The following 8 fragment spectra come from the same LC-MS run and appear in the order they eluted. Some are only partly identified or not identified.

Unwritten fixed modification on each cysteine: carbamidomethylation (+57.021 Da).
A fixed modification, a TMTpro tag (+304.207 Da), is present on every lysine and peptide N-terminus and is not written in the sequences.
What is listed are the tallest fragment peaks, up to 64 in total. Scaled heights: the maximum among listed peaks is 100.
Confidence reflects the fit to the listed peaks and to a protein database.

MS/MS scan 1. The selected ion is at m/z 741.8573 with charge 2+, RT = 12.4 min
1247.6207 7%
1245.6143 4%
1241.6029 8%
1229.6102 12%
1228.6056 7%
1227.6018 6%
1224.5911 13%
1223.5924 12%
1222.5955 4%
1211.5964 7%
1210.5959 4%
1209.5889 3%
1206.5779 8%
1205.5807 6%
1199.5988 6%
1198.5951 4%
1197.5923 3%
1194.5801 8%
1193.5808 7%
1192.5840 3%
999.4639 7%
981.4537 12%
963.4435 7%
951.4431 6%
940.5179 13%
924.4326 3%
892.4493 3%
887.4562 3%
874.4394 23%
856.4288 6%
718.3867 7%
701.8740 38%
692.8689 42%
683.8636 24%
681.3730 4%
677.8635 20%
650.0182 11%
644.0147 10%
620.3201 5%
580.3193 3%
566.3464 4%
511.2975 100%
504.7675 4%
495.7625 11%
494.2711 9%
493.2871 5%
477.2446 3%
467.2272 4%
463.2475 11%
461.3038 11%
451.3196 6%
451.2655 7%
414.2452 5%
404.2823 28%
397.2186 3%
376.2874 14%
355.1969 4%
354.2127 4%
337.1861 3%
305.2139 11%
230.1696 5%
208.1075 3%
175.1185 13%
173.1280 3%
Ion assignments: 175.12 -> y1, 414.25 -> y4, 511.30 -> y5, 404.28 -> b1, 461.30 -> b2, 718.39 -> b4, 397.22 -> y4-NH3, 494.27 -> y5-NH3, 580.32 -> y6-H3PO4, 924.43 -> y9-H3PO4, 981.45 -> y10-H3PO4, 874.44 -> b6-H3PO4, 376.29 -> a1, 692.87 -> precursor-H3PO4^2, 337.19 -> internal PPAA, 305.21 -> intact tag
Best candidate: VGPCSS[Phospho]PPAAR
Chance of being right: 0.95
Mods: phosphorylation on S6
Precursor error: -1.5 ppm
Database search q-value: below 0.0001
Residues the ladder does not order: P3-C4, S5-S6, P8-A10

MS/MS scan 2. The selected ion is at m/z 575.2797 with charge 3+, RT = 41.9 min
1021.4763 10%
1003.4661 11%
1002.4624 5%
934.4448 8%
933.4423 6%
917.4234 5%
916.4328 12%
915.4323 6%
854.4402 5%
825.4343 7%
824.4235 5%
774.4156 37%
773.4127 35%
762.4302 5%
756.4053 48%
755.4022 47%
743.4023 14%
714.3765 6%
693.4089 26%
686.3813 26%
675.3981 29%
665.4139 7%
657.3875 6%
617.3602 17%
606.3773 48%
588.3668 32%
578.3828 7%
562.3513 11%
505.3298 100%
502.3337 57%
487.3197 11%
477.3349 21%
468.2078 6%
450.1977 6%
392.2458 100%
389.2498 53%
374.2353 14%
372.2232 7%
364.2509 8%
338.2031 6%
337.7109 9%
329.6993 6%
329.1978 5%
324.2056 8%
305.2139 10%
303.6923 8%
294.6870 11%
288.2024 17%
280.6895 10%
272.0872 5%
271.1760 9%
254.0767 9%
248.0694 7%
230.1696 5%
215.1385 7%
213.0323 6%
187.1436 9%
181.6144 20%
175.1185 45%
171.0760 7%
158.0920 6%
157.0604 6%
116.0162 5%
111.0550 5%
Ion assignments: 175.12 -> y1, 288.20 -> y2, 389.25 -> y3, 502.33 -> y4, 617.36 -> y5, 392.25 -> b1, 505.33 -> b2, 606.38 -> b3, 693.41 -> b4, 158.09 -> y1-NH3, 271.18 -> y2-NH3, 372.22 -> y3-NH3, 686.38 -> y6-H3PO4, 773.41 -> y7-H3PO4, 933.44 -> y8-H3PO4, 487.32 -> b2-H2O, 588.37 -> b3-H2O, 675.40 -> b4-H2O, 364.25 -> a1, 477.33 -> a2, 578.38 -> a3, 665.41 -> a4, 187.14 -> internal LT-CO, 215.14 -> internal LT, 248.07 -> internal SC, 305.21 -> intact tag
Best candidate: SLTSCSS[Phospho]DITLR
Chance of being right: 0.90
Close rivals: SLTSCS[Phospho]SDITLR - 0.05
The doubt is over which residue is modified.
Mods: phosphorylation on S7
Precursor error: -0.7 ppm
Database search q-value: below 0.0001
Residues the ladder does not order: C5-S7

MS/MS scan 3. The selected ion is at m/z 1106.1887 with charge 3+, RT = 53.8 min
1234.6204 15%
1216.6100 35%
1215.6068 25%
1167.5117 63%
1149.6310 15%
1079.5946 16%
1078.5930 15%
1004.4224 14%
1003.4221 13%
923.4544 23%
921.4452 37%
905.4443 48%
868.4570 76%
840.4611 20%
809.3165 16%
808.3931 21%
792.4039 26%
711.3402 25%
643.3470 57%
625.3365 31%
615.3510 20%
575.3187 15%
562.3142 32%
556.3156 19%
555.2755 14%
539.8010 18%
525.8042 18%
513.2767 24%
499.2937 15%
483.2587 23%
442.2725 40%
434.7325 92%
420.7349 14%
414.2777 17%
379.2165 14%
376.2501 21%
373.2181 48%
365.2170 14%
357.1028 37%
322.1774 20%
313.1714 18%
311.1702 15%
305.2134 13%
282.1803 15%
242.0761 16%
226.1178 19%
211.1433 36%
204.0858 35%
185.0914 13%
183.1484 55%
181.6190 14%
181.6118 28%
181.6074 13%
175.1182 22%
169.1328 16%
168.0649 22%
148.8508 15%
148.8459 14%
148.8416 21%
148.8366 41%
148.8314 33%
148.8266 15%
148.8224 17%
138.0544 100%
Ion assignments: 175.12 -> y1, 373.22 -> y3, 442.27 -> b1, 499.29 -> b2, 556.32 -> b3, 643.35 -> b4, 322.18 -> b4^2, 868.46 -> b6, 434.73 -> b6^2, 483.26 -> b7^2, 1078.59 -> b8, 539.80 -> b8^2, 1149.63 -> b9, 575.32 -> b9^2, 513.28 -> y5-H3PO4, 809.32 -> y7-H2O, 923.45 -> y9-H3PO4, 1003.42 -> y9-H2O, 1167.51 -> y21-H2O^2, 625.34 -> b4-H2O, 313.17 -> b4-H2O^2, 414.28 -> a1, 615.35 -> a4, 840.46 -> a6, 183.15 -> internal PL-CO, 185.09 -> internal SP, 211.14 -> internal PL, 226.12 -> internal PQ, 282.18 -> internal PLA, 311.17 -> internal PVN, 555.28 -> internal PLSQE, 305.21 -> intact tag, 1004.42 -> y9-H2O M+1, 1079.59 -> b8 M+1
Best candidate: HGGSPQPLATT[Phospho]PLSQEPVNPPSEAS[Phospho]PTR
Chance of being right: 0.40
Close rivals: HGGSPQPLATTPLSQEPVNPPS[Phospho]EAS[Phospho]PTR - 0.30; HGGSPQPLATTPLS[Phospho]QEPVNPPSEAS[Phospho]PTR - 0.10; HGGSPQPLAT[Phospho]TPLSQEPVNPPSEAS[Phospho]PTR - 0.05
The doubt is over which residue is modified.

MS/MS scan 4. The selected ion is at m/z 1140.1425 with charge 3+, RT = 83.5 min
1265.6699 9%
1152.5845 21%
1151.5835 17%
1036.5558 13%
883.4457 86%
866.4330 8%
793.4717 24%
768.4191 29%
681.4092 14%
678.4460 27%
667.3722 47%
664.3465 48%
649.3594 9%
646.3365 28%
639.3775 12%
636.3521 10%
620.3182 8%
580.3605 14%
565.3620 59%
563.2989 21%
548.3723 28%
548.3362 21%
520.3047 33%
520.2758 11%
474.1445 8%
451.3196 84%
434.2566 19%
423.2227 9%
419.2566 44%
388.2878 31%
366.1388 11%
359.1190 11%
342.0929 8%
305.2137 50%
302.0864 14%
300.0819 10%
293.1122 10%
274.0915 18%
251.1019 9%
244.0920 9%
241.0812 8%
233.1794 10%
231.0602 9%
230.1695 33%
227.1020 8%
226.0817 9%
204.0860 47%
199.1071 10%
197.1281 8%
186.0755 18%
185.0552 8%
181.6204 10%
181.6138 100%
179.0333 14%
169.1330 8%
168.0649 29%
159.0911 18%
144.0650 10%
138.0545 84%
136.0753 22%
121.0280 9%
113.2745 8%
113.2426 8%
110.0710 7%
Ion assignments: 451.32 -> y1, 565.36 -> y2, 678.45 -> y3, 793.47 -> y4, 1036.56 -> y6, 1151.58 -> y7, 419.26 -> b1, 520.30 -> b2, 667.37 -> b3, 768.42 -> b4, 883.45 -> b5, 548.34 -> y2-NH3, 649.36 -> b3-H2O, 639.38 -> a3, 359.12 -> internal DDQ, 474.14 -> internal DDQD, 136.08 -> Y immonium, 159.09 -> W immonium, 305.21 -> intact tag, 1152.58 -> y7 M+1
Best candidate: NTFTDWS[Phospho]DNDS[Phospho]DYEIDDQDLNK
Chance of being right: 0.70
Close rivals: NTFTDWS[Phospho]DNDSDY[Phospho]EIDDQDLNK - 0.25
The doubt is over which residue is modified.

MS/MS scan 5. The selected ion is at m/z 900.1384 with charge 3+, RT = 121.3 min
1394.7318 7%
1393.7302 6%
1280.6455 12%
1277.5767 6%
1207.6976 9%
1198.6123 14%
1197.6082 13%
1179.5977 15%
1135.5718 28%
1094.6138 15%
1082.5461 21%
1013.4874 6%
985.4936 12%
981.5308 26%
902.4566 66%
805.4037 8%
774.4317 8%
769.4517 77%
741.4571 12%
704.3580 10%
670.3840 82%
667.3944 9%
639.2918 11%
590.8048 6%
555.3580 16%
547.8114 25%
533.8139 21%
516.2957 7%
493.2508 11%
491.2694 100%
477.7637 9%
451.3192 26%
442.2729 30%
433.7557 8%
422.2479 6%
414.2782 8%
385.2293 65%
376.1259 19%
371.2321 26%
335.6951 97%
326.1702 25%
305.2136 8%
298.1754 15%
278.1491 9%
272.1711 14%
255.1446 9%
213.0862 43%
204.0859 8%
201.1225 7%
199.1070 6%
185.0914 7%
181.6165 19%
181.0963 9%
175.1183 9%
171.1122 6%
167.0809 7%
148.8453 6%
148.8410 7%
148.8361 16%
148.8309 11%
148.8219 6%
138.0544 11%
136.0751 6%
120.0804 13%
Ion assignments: 175.12 -> y1, 272.17 -> y2, 516.30 -> y4, 704.36 -> y6, 805.40 -> y7, 902.46 -> y8, 1277.58 -> y11, 639.29 -> y11^2, 442.27 -> b1, 555.36 -> b2, 670.38 -> b3, 335.70 -> b3^2, 769.45 -> b4, 385.23 -> b4^2, 433.76 -> b5^2, 981.53 -> b6, 491.27 -> b6^2, 1094.61 -> b7, 547.81 -> b7^2, 1207.70 -> b8, 255.14 -> y2-NH3, 985.49 -> y9-H3PO4, 493.25 -> y9-H3PO4^2, 1082.55 -> y10-H3PO4, 1179.60 -> y11-H3PO4, 1280.65 -> y12-H3PO4, 1393.73 -> y13-H3PO4, 414.28 -> a1, 741.46 -> a4, 171.11 -> internal TP-CO, 181.10 -> internal TP-H2O, 185.09 -> internal PD-CO, 199.11 -> internal TP, 213.09 -> internal PD, 326.17 -> internal PDI, 376.13 -> internal PPT[Phospho], 305.21 -> intact tag, 1394.73 -> y13-H3PO4 M+1
Best candidate: HLDVPDIIITPPT[Phospho]PTGMMLPR
Chance of being right: 0.98
Mods: phosphorylation on T13
Precursor error: -1.0 ppm
Residues the ladder does not order: I9-T10, P11-T13, G16-M17, M18-L19

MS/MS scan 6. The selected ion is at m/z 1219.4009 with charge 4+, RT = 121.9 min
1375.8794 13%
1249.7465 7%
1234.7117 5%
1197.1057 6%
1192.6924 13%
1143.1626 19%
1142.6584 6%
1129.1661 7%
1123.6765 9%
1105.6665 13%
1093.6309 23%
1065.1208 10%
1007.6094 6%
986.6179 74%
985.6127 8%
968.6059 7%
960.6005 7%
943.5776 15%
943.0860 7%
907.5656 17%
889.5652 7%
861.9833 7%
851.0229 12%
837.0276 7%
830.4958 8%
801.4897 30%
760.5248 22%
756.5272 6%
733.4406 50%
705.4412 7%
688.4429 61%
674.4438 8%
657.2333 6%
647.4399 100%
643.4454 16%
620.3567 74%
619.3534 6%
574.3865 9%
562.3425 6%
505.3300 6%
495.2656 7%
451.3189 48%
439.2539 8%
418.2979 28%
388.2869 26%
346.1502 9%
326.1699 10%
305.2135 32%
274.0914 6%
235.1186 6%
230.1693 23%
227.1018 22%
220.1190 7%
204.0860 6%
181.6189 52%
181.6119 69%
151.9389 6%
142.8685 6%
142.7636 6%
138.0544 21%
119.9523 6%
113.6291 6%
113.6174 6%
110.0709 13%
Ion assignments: 451.32 -> y1, 647.44 -> y3, 760.52 -> y4, 889.57 -> y5, 986.62 -> y6, 1123.68 -> y7, 562.34 -> y7^2, 861.98 -> y13^2, 418.30 -> b1, 505.33 -> b2, 620.36 -> b3, 733.44 -> b4, 830.50 -> b5, 943.58 -> b6, 1375.88 -> b7, 688.44 -> b7^2, 801.49 -> b9^2, 851.02 -> b10^2, 907.57 -> b11^2, 943.09 -> b12^2, 1007.61 -> b13^2, 1065.12 -> b14^2, 1093.63 -> b15^2, 1143.16 -> b16^2, 1192.69 -> b17^2, 968.61 -> y6-H2O, 1105.67 -> y7-H2O, 1234.71 -> y8-NH3, 1197.11 -> y19-H3PO4^2, 705.44 -> a4, 227.10 -> internal PE, 235.12 -> internal HP, 326.17 -> internal DIP, 439.25 -> internal DIPL, 643.45 -> internal PLK, 756.53 -> internal IPLK, 110.07 -> H immonium, 305.21 -> intact tag
Best candidate: LSDIPLKPEVLAEDGVVLDS[Phospho]EDEVDSAVQHPELPVK
Chance of being right: 0.70
Close rivals: LSDIPLKPEVLAEDGVVLDSEDEVDS[Phospho]AVQHPELPVK - 0.25
The doubt is over which residue is modified.

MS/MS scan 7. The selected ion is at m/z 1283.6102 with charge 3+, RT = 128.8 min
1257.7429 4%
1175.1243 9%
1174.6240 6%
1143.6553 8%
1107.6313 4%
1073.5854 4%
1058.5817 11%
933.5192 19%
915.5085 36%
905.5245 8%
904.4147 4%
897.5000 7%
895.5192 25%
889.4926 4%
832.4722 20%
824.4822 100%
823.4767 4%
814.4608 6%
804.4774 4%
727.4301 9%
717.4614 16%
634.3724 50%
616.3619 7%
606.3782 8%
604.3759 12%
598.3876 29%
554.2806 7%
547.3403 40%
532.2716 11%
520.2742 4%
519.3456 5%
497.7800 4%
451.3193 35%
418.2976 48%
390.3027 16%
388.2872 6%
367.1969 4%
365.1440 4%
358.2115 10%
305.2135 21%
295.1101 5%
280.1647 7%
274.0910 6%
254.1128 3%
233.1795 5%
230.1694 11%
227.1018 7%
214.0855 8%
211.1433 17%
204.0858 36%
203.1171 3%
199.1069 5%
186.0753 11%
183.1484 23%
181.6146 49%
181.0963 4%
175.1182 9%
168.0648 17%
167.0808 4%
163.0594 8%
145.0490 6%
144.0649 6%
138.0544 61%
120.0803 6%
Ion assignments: 451.32 -> y1, 598.39 -> y2, 727.43 -> y3, 824.48 -> y4, 895.52 -> y5, 1058.58 -> y6, 418.30 -> b1, 547.34 -> b2, 634.37 -> b3, 832.47 -> b5, 933.52 -> b6, 1143.66 -> b8, 616.36 -> b3-H2O, 814.46 -> b5-H2O, 915.51 -> b6-H2O, 390.30 -> a1, 519.35 -> a2, 606.38 -> a3, 804.48 -> a5, 905.52 -> a6, 181.10 -> internal PT-H2O, 183.15 -> internal PL-CO, 199.11 -> internal PT, 211.14 -> internal PL, 227.10 -> internal PE, 295.11 -> internal MY, 358.21 -> internal PIF, 554.28 -> internal PLLDD, 120.08 -> F immonium, 305.21 -> intact tag
Best candidate: LESPTTPLLDDM[Oxidation]DGSQDS[Phospho]PIFMYAPEFK
Chance of being right: 0.50
Close rivals: LESPTTPLLDDMDGS[Phospho]QDSPIFM[Oxidation]YAPEFK - 0.30; LESPTTPLLDDM[Oxidation]DGS[Phospho]QDSPIFMYAPEFK - 0.10
The doubt is over which residue is modified.

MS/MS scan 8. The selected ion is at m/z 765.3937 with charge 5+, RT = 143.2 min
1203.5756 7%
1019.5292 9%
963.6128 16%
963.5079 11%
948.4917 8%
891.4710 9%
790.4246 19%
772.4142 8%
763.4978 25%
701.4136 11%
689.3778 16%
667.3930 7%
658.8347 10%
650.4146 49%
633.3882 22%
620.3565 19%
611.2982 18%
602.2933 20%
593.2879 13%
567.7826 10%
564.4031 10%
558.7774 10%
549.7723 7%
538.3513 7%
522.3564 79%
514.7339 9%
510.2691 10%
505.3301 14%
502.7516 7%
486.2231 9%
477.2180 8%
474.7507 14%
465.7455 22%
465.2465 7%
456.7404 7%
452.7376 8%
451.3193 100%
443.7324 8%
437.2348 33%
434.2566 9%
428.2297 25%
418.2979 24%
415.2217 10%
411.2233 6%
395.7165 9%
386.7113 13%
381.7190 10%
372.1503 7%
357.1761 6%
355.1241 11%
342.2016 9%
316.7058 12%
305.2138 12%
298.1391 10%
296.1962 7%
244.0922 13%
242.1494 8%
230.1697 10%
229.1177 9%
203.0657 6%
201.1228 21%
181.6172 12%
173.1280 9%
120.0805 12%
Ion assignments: 451.32 -> y1, 522.36 -> y2, 650.41 -> y3, 763.50 -> y4, 963.61 -> y6, 418.30 -> b1, 505.33 -> b2, 620.36 -> b3, 633.39 -> y3-NH3, 689.38 -> b4-H3PO4, 790.42 -> b5-H3PO4, 891.47 -> b6-H3PO4, 948.49 -> b7-H3PO4, 1019.53 -> b8-H3PO4, 173.13 -> internal SL-CO, 201.12 -> internal SL, 203.07 -> internal SD, 229.12 -> internal LD, 242.15 -> internal LQ, 244.09 -> internal DQ, 342.20 -> internal LLD, 357.18 -> internal QDL, 372.15 -> internal DQQ, 305.21 -> intact tag
Best candidate: LSDS[Phospho]TTGADSLLDISSEADQQDLLSLLQAK
Chance of being right: 0.75
Close rivals: LSDST[Phospho]TGADSLLDISSEADQQDLLSLLQAK - 0.10
The doubt is over which residue is modified.

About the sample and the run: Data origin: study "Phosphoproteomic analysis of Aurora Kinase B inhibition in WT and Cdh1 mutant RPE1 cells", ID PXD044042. Species of origin: Homo sapiens. The sample: strain: RPE1; material: cells; tmt mix: wild type and Cdh1 mutant, barasertib and untreated. Digestion of the proteins employed trypsin. How were the spectra acquired? On Orbitrap Eclipse, using HCD.